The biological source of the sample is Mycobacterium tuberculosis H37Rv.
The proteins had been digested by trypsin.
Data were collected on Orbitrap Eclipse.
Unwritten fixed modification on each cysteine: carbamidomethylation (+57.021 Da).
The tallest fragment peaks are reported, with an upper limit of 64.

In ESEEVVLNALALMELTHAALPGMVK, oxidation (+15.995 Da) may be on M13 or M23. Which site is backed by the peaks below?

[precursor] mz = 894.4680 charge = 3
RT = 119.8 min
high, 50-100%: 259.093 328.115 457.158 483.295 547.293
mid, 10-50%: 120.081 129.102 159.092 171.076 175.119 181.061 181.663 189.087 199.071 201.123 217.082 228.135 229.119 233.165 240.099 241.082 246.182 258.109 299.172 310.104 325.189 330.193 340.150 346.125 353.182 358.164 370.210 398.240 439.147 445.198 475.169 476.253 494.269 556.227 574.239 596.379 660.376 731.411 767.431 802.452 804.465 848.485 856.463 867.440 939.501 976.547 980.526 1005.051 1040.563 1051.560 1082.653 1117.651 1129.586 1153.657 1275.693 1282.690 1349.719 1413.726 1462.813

The site is M23, and the peptide is written ESEEVVLNALALMELTHAALPGM[+15.9949]VK. The site that agrees with y5 at 547.293, y8 at 802.452 and y10 at 1040.563 is M23 and not M13.

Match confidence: near certain, 99%
Ions assigned: 129.10 [y1-H2O] | 189.09 [a2] | 199.07 [b2-H2O] | 217.08 [b2] | 246.18 [y2] | 299.17 [internal-LNA] | 328.12 [b3-H2O] | 340.15 [internal-EEV-H2O] | 346.13 [b3] | 358.16 [internal-EEV] | 370.21 [internal-NALA] | 398.24 [internal-VLNA] | 445.20 [internal-SEEV] | 457.16 [b4-H2O] | 475.17 [b4] | 483.30 [y5-CH4SO] | 547.29 [y5] | 556.23 [b5-H2O] | 574.24 [b5] | 596.38 [y6-CH4SO] | 660.38 [y6] | 731.41 [y7] | 802.45 [y8] | 939.50 [y9] | 1005.05 [y19++] | 1040.56 [y10] | 1282.69 [y12] | 1413.73 [y13] | 1462.81 [y14-CH4SO]